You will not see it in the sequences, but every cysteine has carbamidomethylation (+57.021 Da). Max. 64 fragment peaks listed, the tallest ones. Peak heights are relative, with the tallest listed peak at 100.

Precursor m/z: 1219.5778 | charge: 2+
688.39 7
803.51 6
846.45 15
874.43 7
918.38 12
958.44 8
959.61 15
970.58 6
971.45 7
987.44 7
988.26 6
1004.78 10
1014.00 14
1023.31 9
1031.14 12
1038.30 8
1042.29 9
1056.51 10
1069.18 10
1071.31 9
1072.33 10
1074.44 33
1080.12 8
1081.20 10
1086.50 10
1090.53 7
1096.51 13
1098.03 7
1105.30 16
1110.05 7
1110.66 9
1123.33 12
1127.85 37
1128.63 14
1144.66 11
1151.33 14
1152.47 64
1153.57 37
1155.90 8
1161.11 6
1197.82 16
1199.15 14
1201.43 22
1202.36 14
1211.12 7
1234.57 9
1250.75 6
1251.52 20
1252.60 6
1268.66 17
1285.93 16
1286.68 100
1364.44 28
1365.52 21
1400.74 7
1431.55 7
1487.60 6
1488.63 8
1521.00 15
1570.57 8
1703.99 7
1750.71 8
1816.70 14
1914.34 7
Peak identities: 688.39 -> b5, 803.51 -> b6, 918.38 -> b7, 958.44 -> b8-NH3, 1038.30 -> y9, 1056.51 -> b9-H2O, 1074.44 -> b9, 1152.47 -> y10, 1153.57 -> y10 isotope, 1234.57 -> y11-NH3, 1251.52 -> y11, 1252.60 -> y11 isotope, 1268.66 -> b11-H2O, 1286.68 -> b11, 1364.44 -> y12, 1365.52 -> y12 isotope, 1400.74 -> b12, 1487.60 -> b13, 1570.57 -> b14-H2O, 1750.71 -> y16, 1816.70 -> b16
Interpretation: DIKW[Oxidation]EDDGVLVNSTDLDIDLF (0.70)

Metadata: Origin (species): Arabidopsis thaliana. Experimental condition: material: recombinant phototropin2 protein; genotype: wild type Phot2. The proteins were cleaved with trypsin. Peptides were fragmented with CID and the spectra were recorded on LTQ Orbitrap. Fragments were measured at unit resolution, so match them within 0.5 m/z.